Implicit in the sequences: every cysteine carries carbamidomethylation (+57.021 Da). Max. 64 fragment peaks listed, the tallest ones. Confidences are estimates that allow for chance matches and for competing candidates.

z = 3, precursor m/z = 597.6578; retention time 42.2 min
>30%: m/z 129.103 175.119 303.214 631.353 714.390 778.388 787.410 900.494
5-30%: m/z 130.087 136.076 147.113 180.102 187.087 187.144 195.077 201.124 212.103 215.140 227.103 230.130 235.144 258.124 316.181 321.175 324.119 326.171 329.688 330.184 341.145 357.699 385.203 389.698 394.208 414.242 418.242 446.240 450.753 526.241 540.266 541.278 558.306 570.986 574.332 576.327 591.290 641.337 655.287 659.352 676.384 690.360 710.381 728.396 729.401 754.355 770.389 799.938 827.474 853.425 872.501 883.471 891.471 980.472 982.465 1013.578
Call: KGPFQTQLLM[Oxidation]GGVDKR - 0.99
PTMs: oxidation on M10
Explained intensity: 62%
Backbone bonds with an ion: 10 of 15
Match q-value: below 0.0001
Protein: Proteasome subunit beta (Esi_0014_0173, D8LF06)
Position in protein: 94-109
Neutral mass: 1789.952 Da
Residues the ladder does not order: K1-Q5, G12-V13
Identified fragments:
175.119	y1
303.214	y2
418.242	y3
574.332	y5
631.353	y6
316.181	y6++
778.388	y7
389.698	y7++
891.471	y8
446.240	y8++
558.306	b5
659.352	b6
330.184	b6++
787.410	b7
394.208	b7++
900.494	b8
450.753	b8++
1013.578	b9
714.390	y7-CH4SO
357.699	y7-CH4SO++
827.474	y8-CH4SO
414.242	y8-CH4SO++
541.278	b5-NH3
641.337	b6-H2O
321.175	b6-H2O++
770.389	b7-NH3
385.203	b7-H2O++
883.471	b8-NH3
872.501	a8
576.327	precursor-CH4SO+++
Looks chimeric with: NPEVVEGM[Oxidation]FR [z=2] - b2 212.103, b3 341.145, y4 526.241, y5 655.287, y6 754.355, y7 853.425, y8 982.465

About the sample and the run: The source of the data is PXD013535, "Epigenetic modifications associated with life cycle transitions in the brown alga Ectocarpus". Source species: Ectocarpus siliculosus. The sample: strain: Ec32; material: histones from isolated nuclei; extract: acid-extracted histones, SDS-PAGE gel band, protease digest. Proteolysis: trypsin. Measured on Q Exactive HF-X (HCD).